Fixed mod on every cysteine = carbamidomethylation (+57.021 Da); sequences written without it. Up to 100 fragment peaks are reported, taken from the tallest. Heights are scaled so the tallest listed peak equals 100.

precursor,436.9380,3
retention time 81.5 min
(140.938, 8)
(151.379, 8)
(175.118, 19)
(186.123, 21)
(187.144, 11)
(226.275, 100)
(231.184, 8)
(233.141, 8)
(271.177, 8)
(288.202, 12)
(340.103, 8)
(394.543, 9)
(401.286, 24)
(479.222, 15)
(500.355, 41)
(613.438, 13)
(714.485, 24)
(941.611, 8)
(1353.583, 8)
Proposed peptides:
1. NVGPAGVTIVIIR - 99%
Error: -0.3 ppm; Share of listed intensity explained: 52%; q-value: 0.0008; Order taken from the database: N1-P4, A5-V7
Annotated peaks:
500.355: y4
401.286: y3
714.485: y6
186.123: a2
175.118: y1
479.222: b6-17
613.438: y5
288.202: y2
941.611: y9
271.177: y2-17

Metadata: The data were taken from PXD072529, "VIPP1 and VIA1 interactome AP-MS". Organisms in this study: Synechocystis sp. PCC 6803 and Chlamydomonas reinhardtii. Recorded for this sample: extract: co-immunoprecipitation eluate, in-gel trypsin digest. Protein cleavage by trypsin. Fragmentation mode: HCD.